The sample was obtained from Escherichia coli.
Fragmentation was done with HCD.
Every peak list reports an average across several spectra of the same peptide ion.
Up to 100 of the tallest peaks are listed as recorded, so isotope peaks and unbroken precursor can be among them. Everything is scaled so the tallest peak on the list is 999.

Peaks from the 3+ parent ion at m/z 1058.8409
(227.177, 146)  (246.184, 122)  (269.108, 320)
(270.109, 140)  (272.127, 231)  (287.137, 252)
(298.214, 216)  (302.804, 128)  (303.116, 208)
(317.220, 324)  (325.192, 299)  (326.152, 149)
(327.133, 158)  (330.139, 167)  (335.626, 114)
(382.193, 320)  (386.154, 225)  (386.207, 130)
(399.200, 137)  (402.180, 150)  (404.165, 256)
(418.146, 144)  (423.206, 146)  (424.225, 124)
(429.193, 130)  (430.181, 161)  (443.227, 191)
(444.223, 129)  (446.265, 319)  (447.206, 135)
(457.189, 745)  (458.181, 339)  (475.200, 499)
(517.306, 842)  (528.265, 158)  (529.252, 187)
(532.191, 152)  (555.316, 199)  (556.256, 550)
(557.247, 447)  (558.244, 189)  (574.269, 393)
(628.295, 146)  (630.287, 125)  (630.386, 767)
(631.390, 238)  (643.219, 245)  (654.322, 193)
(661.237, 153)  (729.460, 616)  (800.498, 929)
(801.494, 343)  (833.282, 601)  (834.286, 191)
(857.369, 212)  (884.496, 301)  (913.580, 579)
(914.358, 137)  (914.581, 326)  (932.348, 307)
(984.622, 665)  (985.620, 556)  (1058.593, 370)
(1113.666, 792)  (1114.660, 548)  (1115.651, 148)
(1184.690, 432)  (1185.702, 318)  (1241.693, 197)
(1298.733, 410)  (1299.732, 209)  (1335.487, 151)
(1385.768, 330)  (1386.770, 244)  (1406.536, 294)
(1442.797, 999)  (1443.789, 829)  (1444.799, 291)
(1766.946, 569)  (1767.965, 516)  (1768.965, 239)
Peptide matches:
#1 (+226.08)-M(+15.99)NTAVGDEGGYAPNLGSNAEALAVIAEAVK, almost certain, 98%
Modifications: biotinylation on the N-terminus and oxidation on M1
Molecular formula: C135H216N36O48S2
Calculated mass: 3173.5009 Da
Explained intensity: 58%
Fragment matches:
y2	246.184
VGD internal	272.127
NTA internal	287.137
y3	317.220
PNL internal	325.192
GSNA internal	330.139
NTAV internal	386.207
y4	446.265
y5	517.306
y6	630.386
y6 iso1	631.390
b4-NH3	643.219
y7	729.460
y8	800.498
y8 iso1	801.494
y9	913.580
b7-NH3	914.358
y9 iso1	914.581
y10	984.622
y10 iso1	985.620
y11	1113.666
y11 iso1	1114.660
y11 iso2	1115.651
y12	1184.690
y12 iso1	1185.702
y13	1298.733
y13 iso1	1299.732
y14	1385.768
y14 iso1	1386.770
y15	1442.797
y15 iso1	1443.789
y15 iso2	1444.799
y18	1766.946
y18 iso1	1767.965
y18 iso2	1768.965